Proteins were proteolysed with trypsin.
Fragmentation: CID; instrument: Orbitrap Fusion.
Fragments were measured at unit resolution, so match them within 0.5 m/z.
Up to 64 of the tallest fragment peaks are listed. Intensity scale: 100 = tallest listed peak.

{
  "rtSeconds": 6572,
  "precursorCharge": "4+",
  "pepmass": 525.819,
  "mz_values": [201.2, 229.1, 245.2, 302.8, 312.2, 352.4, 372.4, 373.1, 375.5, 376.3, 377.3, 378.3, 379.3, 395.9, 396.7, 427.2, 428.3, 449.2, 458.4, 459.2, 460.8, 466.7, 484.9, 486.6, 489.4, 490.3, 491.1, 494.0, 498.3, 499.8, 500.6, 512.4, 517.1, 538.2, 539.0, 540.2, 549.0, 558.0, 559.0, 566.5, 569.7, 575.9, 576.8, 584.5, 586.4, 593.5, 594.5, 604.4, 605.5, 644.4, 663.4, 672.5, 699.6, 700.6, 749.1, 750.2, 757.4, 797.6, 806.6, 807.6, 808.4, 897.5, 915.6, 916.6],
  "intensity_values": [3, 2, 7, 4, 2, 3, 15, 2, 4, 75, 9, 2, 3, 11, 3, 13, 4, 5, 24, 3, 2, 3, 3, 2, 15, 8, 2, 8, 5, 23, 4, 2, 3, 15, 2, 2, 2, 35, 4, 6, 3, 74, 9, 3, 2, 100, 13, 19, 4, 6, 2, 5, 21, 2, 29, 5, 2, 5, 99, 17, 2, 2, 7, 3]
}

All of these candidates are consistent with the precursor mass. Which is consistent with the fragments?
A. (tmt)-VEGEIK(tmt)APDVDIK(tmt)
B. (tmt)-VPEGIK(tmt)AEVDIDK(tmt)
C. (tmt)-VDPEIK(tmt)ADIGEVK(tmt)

Best fit: A

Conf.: very high, 99%
Peak identities:
* 245.2 = y2++
* 376.3 = y1
* 377.3 = y1 isotope
* 458.4 = b2 or y6++
* 489.4 = y2
* 494.0 = y7++
* 558.0 = b6++
* 593.5 = b7++
* 604.4 = y3
* 605.5 = y3 isotope
* 644.4 = b4
* 672.5 = y8++
* 699.6 = b9++
* 749.1 = b10++
* 757.4 = b5
* 806.6 = b11++
* 897.5 = y6-H2O
* 915.6 = y6
* 916.6 = y6 isotope